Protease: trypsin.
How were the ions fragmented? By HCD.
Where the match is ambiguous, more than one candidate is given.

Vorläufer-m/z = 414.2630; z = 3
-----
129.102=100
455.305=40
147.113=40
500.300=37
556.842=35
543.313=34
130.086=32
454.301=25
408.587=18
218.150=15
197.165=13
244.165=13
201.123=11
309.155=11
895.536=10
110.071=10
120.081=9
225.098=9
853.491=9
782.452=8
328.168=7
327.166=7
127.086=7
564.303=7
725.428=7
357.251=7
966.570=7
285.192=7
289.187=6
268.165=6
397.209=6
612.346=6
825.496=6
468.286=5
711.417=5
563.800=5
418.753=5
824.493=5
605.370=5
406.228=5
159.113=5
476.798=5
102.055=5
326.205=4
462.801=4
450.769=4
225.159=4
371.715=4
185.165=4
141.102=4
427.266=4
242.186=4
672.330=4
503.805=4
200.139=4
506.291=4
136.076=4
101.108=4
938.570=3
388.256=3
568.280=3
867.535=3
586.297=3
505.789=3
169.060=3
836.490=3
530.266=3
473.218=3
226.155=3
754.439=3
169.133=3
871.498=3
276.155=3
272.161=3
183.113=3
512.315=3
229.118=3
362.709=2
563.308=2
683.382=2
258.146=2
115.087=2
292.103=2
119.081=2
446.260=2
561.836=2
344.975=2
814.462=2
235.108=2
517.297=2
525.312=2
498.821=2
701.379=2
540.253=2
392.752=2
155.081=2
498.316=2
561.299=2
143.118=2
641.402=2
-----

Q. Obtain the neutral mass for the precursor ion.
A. 1239.767 Da, the result of (m/z minus 1.00728) times 3.

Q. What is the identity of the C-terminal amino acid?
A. K (lysine).

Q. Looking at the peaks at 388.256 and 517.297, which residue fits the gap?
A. The distance between the peaks is 129.041, which fits the residue mass of glutamate (E), 129.043.

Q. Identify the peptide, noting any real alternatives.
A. KIVNRLEVAAK
Probability correct: 99%

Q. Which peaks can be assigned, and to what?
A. y1 at 147.113 | y2 at 218.150 | y3 at 289.187 | y4 at 388.256 | y5 at 517.297 | y8^2+ at 450.769 | y9^2+ at 500.300 | y10^2+ at 556.842 | b2 at 242.186 | b7^2+ at 427.266 | b8^2+ at 476.798 | b9^2+ at 512.315 | y1-18 at 129.102 | y1-17 at 130.086 | y2-18 at 200.139 | y2-17 at 201.123 | y3-17 at 272.161 | b2-17 at 225.159 | b7-17 at 836.490 | b7-17^2+ at 418.753 | b8-17^2+ at 468.286 | b9-17^2+ at 503.805 | a1 at 101.108 | p-17^3+ at 408.587 | Imm-E at 102.055

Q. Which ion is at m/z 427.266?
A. The peak at m/z 427.266 is b7^2+: the first 7 residues (KIVNRLE), charge 2+.